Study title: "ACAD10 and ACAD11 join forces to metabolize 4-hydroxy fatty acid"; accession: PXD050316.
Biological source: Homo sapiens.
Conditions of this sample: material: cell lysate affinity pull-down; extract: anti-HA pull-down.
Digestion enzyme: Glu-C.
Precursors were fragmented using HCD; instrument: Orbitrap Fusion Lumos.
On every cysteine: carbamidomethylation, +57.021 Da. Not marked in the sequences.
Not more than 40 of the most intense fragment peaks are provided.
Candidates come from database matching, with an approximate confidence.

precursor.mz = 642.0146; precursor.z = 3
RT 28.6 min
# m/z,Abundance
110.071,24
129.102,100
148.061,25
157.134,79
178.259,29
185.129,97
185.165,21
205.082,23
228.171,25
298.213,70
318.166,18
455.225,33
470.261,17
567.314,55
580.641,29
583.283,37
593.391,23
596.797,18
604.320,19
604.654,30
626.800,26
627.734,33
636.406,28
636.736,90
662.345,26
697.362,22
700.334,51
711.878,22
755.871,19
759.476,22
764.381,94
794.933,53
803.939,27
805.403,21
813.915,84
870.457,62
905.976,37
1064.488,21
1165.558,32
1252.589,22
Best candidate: LAIVKFSPNEQNKHIGE
Confidence in the match: 0.99
Modifications: none
Molecular formula: C86H138N24O26
Explained intensity: 69%
Bond coverage: 12 of 16
Protein: Glutamyl endopeptidase (sspA, P0C1U8)
Taxon: Staphylococcus aureus
Measured neutral mass: 1923.022 Da
Fragment assignments: 148.06 = y1 +E, 205.08 = y2 +G, 318.17 = y3 +I, 455.23 = y4 +H, 697.36 = y6 +NK, 1165.56 = y10, 583.28 = y10++, 1252.59 = y11 +S, 626.80 = y11++, 700.33 = y12++ +F, 764.38 = y13++ +K, 813.92 = y14++ +V, 870.46 = y15++ +I, 580.64 = y15+++, 905.98 = y16++ +A, 604.32 = y16+++, 185.13 = b2 +LA, 298.21 = b3 +I, 759.48 = b7, 803.94 = b14++, 755.87 = y13-NH3++, 805.40 = y14-NH3++, 794.93 = b14-H2O++, 157.13 = a2, 228.17 = internal VK, 110.07 = imm(H), 604.65 = y16+++ M+1